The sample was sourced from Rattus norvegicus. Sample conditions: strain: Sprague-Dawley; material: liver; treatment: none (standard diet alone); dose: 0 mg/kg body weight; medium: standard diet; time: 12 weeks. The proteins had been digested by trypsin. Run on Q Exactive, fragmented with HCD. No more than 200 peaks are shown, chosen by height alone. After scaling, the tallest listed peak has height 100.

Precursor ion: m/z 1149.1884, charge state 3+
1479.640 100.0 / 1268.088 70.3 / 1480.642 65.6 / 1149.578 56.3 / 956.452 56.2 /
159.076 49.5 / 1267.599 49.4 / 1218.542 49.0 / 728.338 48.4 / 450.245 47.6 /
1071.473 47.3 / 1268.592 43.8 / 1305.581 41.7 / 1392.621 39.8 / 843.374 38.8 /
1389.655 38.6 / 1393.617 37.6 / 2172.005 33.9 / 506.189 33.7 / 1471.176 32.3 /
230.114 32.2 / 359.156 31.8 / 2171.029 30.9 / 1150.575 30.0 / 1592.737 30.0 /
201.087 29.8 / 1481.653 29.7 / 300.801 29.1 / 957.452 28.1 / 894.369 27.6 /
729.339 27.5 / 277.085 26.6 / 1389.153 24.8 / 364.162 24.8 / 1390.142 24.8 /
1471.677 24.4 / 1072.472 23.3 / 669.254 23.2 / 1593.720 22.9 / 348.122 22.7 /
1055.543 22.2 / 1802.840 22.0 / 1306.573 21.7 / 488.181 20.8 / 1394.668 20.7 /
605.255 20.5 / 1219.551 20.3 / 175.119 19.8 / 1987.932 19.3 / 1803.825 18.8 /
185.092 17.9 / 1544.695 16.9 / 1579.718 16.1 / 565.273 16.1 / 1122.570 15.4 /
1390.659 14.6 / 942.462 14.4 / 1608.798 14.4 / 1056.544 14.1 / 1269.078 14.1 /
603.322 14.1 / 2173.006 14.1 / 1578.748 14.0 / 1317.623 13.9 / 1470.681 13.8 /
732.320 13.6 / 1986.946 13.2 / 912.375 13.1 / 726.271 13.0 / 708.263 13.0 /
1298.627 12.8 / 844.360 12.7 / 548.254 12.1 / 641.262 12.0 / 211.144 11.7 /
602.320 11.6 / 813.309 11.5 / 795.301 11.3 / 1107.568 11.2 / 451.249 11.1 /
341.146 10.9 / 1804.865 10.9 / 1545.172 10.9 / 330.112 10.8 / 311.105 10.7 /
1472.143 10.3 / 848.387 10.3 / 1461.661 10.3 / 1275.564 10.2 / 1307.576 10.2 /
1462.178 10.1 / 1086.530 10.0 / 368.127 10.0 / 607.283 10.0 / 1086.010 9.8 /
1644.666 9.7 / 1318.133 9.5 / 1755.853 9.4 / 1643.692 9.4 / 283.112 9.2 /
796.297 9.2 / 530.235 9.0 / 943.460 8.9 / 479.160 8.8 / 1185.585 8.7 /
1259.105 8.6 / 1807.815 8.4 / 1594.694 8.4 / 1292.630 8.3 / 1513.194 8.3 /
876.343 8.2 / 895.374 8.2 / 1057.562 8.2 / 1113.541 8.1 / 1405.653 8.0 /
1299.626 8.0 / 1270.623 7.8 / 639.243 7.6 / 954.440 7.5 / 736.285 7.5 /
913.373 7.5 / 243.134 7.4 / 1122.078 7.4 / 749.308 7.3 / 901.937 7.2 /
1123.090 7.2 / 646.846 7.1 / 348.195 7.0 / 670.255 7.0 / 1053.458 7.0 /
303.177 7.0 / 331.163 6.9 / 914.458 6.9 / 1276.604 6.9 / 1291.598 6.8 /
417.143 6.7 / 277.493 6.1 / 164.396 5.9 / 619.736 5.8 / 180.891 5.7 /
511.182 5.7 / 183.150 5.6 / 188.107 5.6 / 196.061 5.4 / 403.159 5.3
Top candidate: SAAEM(ox)YGSVPEHPSPSPLLSSSFDLDYDFQR
Confidence: high
Theoretical neutral mass: 3444.5456 Da
Mass error: -0.7 ppm
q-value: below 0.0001
From protein: Heterogeneous nuclear ribonucleoprotein C, isoform CRA_a (Hnrnpc, A6KEG3)
Annotated peaks: b2+ (159.076), y1+ (175.119), internal-PL-CO (183.150), internal-PS (185.092), internal-AE (201.087), internal-PL (211.144), b3+ (230.114), internal-EM(ox) (277.085), internal-M(ox)Y-CO (283.112), y2+ (303.177), internal-M(ox)Y (311.105), internal-AEM(ox)-H2O (330.112), a4+ (331.163), b4-H2O+ (341.146), internal-AEM(ox) (348.122), b4+ (359.156), internal-PEH (364.162), internal-M(ox)YG (368.127), y3+ (450.245), y3+ isotope (451.249), b5-H2O+ (488.181), b5+ (506.189), internal-AEM(ox)Y (511.182), y4-NH3+ (548.254), y4+ (565.273), b6-CH4SO+ (605.255), a6+ (641.262), b6+ (669.254), b6+ isotope (670.255), b7-H2O+ (708.263), b7+ (726.271), y5+ (728.338), y5+ isotope (729.339), b8-CH4SO+ (749.308), b8-H2O+ (795.301), b8+ (813.309), y6+ (843.374), b9-H2O+ (894.369), b9-H2O+ isotope (895.374), y15++ (901.937), b9+ (912.375), b9+ isotope (913.373), y7+ (956.452), y7+ isotope (957.452), y8-H2O+ (1053.458), y8+ (1071.473), y8+ isotope (1072.472), y19++ (1086.010), y9+ (1218.542), y9+ isotope (1219.551), y22++ (1267.599), y10+ (1305.581), y25++ (1389.153), y25++ isotope (1389.655), y11+ (1392.621), y11+ isotope (1393.617), y26-H2O++ (1461.661), y26++ (1470.681), y26++ isotope (1471.176), y26++ 2nd isotope (1471.677), y12+ (1479.640), y12+ isotope (1480.642), y12+ 2nd isotope (1481.653), y13+ (1592.737), b16+ (1643.692), y15+ (1802.840), y17+ (1986.946), y19+ (2171.029)